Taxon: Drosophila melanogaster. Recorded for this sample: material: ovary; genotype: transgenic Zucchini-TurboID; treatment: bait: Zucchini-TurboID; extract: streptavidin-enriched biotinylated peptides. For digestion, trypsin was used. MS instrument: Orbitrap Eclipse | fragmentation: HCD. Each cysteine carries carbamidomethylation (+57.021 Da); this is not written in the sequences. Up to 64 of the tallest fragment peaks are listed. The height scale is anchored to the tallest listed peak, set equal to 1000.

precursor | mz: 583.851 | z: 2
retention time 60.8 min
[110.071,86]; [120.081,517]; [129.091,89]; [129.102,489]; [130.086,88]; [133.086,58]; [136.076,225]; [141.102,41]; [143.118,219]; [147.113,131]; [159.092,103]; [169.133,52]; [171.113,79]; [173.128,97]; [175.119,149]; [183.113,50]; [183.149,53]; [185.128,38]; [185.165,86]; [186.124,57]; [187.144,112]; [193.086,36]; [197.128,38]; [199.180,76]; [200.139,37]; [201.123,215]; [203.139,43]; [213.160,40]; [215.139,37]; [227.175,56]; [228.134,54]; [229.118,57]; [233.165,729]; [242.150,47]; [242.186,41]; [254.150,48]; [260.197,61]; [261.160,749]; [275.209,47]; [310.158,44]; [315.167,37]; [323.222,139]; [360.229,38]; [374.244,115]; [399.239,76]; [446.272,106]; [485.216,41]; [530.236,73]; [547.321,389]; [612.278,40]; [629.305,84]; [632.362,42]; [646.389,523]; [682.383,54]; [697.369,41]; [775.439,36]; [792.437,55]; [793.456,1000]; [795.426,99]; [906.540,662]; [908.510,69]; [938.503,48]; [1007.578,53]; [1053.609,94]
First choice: LFIFVTSIAR - 0.99
Monoisotopic mass: 1165.6859 Da
Share of listed intensity explained: 60%
Bond coverage: 7 of 9
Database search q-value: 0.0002
Marked peaks: 120.081 is F immonium; 173.128 is internal VT-CO; 175.119 is y1; 183.113 is internal VT-H2O; 185.128 is internal IA; 201.123 is internal VT; 233.165 is a2; 261.160 is b2; 360.229 is internal IFV; 374.244 is b3; 446.272 is y4; 547.321 is y5; 646.389 is y6; 775.439 is y7-H2O; 793.456 is y7; 906.540 is y8; 1053.609 is y9